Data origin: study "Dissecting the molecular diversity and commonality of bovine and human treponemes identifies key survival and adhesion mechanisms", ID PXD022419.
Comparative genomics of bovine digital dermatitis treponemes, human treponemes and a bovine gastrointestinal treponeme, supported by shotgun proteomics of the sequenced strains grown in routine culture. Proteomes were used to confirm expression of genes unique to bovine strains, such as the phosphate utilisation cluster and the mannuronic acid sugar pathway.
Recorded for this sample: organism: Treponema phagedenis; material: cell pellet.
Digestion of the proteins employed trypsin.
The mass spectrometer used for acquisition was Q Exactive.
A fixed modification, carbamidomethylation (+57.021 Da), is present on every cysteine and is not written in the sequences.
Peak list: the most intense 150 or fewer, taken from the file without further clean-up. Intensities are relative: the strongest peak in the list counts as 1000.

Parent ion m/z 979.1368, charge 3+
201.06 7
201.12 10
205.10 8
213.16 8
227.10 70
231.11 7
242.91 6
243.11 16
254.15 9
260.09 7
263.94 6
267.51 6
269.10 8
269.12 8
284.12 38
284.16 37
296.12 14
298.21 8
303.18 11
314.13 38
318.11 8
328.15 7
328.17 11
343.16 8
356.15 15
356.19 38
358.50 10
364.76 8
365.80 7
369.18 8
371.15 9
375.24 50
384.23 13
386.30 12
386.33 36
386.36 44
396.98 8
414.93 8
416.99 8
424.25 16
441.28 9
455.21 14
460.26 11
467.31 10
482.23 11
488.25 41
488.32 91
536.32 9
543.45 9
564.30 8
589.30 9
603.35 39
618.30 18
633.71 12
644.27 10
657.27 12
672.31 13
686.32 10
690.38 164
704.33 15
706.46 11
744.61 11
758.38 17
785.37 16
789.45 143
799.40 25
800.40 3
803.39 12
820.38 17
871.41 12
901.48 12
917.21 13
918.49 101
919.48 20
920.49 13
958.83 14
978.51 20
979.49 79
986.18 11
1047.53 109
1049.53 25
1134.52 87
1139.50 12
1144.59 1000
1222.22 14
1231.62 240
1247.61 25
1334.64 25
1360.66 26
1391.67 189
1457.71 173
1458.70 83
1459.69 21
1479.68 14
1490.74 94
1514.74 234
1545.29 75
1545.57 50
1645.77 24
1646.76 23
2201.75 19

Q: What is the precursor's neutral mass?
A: The neutral mass is 2934.389 Da, from (m/z − 1.00728) × 3.

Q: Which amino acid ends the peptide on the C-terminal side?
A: That is arginine (R).

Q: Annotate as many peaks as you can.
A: 201.12 = int. SL; 227.10 = int. PE; 260.09 = int. SDG; 284.12 = int. GPE; 284.16 = b3-H2O; 296.12 = int. PES-H2O; 314.13 = int. PES; 356.15 = int. PEE; 371.15 = int. GPES; 375.24 = y3; 455.21 = int. PEEV; 460.26 = a4; 488.25 = b4; 488.32 = y4; 589.30 = b5; 603.35 = y5; 657.27 = int. PEEVSD; 686.32 = b6-H2O; 690.38 = y6; 704.33 = b6; 789.45 = y7; 799.40 = b7-H2O; 800.40 = b7-H2O 13C; 918.49 = y8; 1047.53 = y9; 1144.59 = y10; 1231.62 = y11; 1360.66 = y12; 1457.71 = y13; 1514.74 = y14; 1645.77 = y15; 1646.76 = y15 13C

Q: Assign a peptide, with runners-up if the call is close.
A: TSLWTDISDGLTMGPESPEEVSDITVR 99%
Another precursor seems to contribute: LGGQIVGSISGAVMAGGSQNR (2+, m/z 980.01): 356.19 = b4; 618.30 = y6; 820.38 = y8; 1247.61 = y13; 1391.67 = y15; 1490.74 = y16